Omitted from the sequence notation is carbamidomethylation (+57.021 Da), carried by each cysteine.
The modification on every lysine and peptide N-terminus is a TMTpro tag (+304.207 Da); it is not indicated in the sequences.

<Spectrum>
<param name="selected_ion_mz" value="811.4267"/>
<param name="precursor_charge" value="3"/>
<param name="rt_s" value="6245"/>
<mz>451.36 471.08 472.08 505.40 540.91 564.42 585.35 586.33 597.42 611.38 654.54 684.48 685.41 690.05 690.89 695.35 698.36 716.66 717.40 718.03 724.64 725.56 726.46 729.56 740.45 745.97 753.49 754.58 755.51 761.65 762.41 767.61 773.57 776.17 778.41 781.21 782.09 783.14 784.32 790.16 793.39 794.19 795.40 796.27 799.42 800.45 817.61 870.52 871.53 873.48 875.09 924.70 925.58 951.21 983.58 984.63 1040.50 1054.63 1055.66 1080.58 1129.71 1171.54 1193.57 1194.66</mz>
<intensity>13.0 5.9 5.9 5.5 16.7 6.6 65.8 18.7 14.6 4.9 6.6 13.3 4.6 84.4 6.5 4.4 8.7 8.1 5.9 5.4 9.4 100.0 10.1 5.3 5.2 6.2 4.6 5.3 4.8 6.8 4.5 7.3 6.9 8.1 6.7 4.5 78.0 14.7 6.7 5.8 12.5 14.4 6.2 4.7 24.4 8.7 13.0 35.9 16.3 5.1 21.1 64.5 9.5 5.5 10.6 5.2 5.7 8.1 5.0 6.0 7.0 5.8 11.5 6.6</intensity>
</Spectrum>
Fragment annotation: b7^2 540.91, y5 585.35, y5+i 586.33, b8^2 597.42, y6 684.48, y6+i 685.41, b10^2 690.05, b11-H2O^2 716.66, b11^2 725.56, b12^2 782.09, y7 799.42, y7+i 800.45, b13^2 817.61, y8 870.52, y8+i 871.53, b14^2 875.09, b15^2 924.70, y9 983.58, y9+i 984.63, y10 1054.63, y10+i 1055.66, b7 1080.58, b19^2 1129.71, b8 1193.57, b8+i 1194.66
Ranking: {"PEDYEAALNAALADVPELAR": "90%"}
Calculated mass: 2431.2556 Da; Mass error: +1.1 ppm; Explained intensity: 70%; Cleavages seen: 9 of 19; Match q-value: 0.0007; Protein match: 1,4-alpha-glucan-branching enzyme (GBE1, Q04446); Position in protein: 11-30; Measured neutral mass: 2431.258 Da

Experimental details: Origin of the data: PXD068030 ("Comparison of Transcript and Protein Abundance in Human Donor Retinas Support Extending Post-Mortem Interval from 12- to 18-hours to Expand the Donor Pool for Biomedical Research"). This sample is of Homo sapiens origin. Experimental condition: material: retina (macular punch inferior to fovea); mixed in multiplex: post-mortem interval 12 h and 18 h, 7 donors; fraction: high pH fraction 23% acetonitrile. The digest was prepared with trypsin. Spectra from Orbitrap Eclipse, fragmentation method CID. Fragment masses are of low resolution, good to about 0.5 m/z.